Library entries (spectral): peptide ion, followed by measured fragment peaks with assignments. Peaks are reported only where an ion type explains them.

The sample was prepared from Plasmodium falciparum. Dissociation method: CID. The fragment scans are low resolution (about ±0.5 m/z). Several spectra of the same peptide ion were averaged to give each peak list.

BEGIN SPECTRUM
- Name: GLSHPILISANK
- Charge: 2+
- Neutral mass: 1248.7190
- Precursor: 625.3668
mass/charge	Relative	label
367.2	8.3	a4
377.2	11.3	b4-H2O
378.3	2.0	b4-H2O isotope
395.2	18.1	b4
396.3	3.5	b4 isotope
419.2	13.8	y4
428.4	2.4	y8++
487.8	12.4	y9-H2O++
497.1	26.6	y9++
540.3	21.3	y10++
605.4	4.4	b6
616.3	24.3	parent-H2O++
645.4	7.9	y6
718.4	3.3	b7
758.5	3.7	y7
813.4	2.3	b8-H2O
831.4	16.2	b8
837.5	2.1	y8-H2O
855.4	100.0	y8
856.5	42.4	y8 isotope
900.6	2.2	b9-H2O
918.5	4.2	b9
919.6	2.1	b9 isotope
989.5	5.5	b10
992.6	4.0	y9
1079.6	3.0	y10
1080.7	2.0	y10 isotope
1103.5	4.3	b11
END SPECTRUM
Estimated probability: 99%

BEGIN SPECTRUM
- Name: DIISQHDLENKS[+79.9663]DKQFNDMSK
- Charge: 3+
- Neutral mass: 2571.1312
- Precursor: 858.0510
mass/charge	Relative	label
749.8	8.0	y19-H3PO4+++
803.4	2.6	b14-H3PO4++
809.4	16.7	b7
819.9	29.3	y20+++
825.7	100.0	parent-H3PO4+++
826.3	58.9	y13++
997.9	2.3	b17-H3PO4++
1051.5	2.6	b9
1052.6	1.9	b9 isotope
1112.6	2.1	y9
1164.7	3.3	b20-H3PO4++
END SPECTRUM
Estimated probability: 90%
Other contenders: DIISQHDLENKSDKQFNDMS[+79.9663]K (5%)